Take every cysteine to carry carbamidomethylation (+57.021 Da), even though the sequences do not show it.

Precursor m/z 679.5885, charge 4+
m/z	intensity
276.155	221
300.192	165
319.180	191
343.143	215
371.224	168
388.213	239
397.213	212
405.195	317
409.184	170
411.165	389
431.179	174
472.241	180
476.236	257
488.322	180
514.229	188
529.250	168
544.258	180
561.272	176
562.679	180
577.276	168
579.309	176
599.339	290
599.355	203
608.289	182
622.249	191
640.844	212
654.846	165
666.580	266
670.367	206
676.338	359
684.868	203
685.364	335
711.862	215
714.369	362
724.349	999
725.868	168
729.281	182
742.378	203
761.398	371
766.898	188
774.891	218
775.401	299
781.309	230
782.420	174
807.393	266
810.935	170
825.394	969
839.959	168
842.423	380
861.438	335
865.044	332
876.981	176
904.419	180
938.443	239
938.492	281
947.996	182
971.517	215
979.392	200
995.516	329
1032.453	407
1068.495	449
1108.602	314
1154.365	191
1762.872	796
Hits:
#1 ELKVEDFKPLADYVDQTFTAEEK (prob. 0.99)
Monoisotopic mass: 2714.3327 Da
Explained intensity: 39%
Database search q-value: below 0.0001
Protein match: Peptidase M1 membrane alanine aminopeptidase domain-containing protein (SAMN05444388_101130, A0A1M5FVS1)
Position in protein: 630-652
Organism: Flavobacterium johnsoniae
Neutral mass: 2714.325 Da
Peaks accounted for:
276.155	221	y_2
300.192	165	unassigned
319.180	191	unassigned
343.143	215	unassigned
371.224	168	b_3
388.213	239	unassigned
397.213	212	unassigned
405.195	317	y_3
409.184	170	unassigned
411.165	389	unassigned
431.179	174	unassigned
472.241	180	int(KVED)
476.236	257	y_4
488.322	180	unassigned
514.229	188	unassigned
529.250	168	unassigned
544.258	180	unassigned
561.272	176	unassigned
562.679	180	unassigned
577.276	168	y_5
579.309	176	unassigned
599.339	290	b_5
599.355	203	unassigned
608.289	182	unassigned
622.249	191	unassigned
640.844	212	unassigned
654.846	165	unassigned
666.580	266	unassigned
670.367	206	unassigned
676.338	359	unassigned
684.868	203	b_12-NH3(2+)
685.364	335	b_12-NH3(2+) isotope
711.862	215	unassigned
714.369	362	b_6
724.349	999	y_6
725.868	168	unassigned
729.281	182	unassigned
742.378	203	unassigned
761.398	371	unassigned
766.898	188	unassigned
774.891	218	b_13(2+)
775.401	299	unassigned
781.309	230	unassigned
782.420	174	unassigned
807.393	266	y_7-H2O
810.935	170	unassigned
825.394	969	y_7
839.959	168	unassigned
842.423	380	unassigned
861.438	335	b_7
865.044	332	unassigned
876.981	176	unassigned
904.419	180	unassigned
938.443	239	unassigned
938.492	281	unassigned
947.996	182	unassigned
971.517	215	b_8-H2O
979.392	200	unassigned
995.516	329	unassigned
1032.453	407	unassigned
1068.495	449	y_9
1108.602	314	unassigned
1154.365	191	unassigned
1762.872	796	b_15

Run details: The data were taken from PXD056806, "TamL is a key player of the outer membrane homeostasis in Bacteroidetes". The biological source of the sample is Flavobacterium johnsoniae. Recorded for this sample: medium: CYE medium. Protease used: trypsin. Tandem mass spectra were obtained on timsTOF Pro.